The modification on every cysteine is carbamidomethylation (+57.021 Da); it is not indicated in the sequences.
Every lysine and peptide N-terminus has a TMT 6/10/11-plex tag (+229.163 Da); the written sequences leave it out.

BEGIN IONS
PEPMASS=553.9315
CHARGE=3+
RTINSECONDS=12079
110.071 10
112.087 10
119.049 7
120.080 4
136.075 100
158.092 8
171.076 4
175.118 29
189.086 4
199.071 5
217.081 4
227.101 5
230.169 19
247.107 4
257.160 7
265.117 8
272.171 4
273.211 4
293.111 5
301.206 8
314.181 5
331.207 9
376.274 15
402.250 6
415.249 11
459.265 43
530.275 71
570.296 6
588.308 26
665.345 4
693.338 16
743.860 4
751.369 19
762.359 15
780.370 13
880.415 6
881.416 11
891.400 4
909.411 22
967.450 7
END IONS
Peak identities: 112.09 imm R-NH3 | 136.08 imm Y | 158.09 y1-NH3+ | 175.12 y1+ | 189.09 int. SE-CO | 199.07 int. SE-H2O | 217.08 int. SE | 230.17 whole tag | 257.16 y2-NH3+ | 265.12 int. EY-CO | 273.21 a1+ | 293.11 int. EY | 301.21 b1+ | 314.18 y3-NH3+ | 331.21 y3+ | 415.25 b2+ | 459.27 y5+ | 530.28 b3+ | 570.30 y6-H2O+ | 588.31 y6+ | 665.35 a4+ | 693.34 b4+ | 751.37 y7+ | 762.36 b5-H2O+ | 780.37 b5+ | 880.42 y8+ | 881.42 a6+ | 891.40 b6-H2O+ | 909.41 b6+ | 967.45 y9+
Proposed peptide: ANDYSEYEGAGVR
Chance of being right: 0.99
Lower-ranked matches: none found
Matched intensity: 89% | Protein: Uncharacterized protein (CHLRE_07g313900v5, A0A2K3DII5) | Location: 190-202 | Taxon: Chlamydomonas reinhardtii | Measured neutral mass: 1658.773 Da

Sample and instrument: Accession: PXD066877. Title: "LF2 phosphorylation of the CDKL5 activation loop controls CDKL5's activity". The origin of the sample is Chlamydomonas reinhardtii. Digested with trypsin. How were the ions fragmented? By HCD.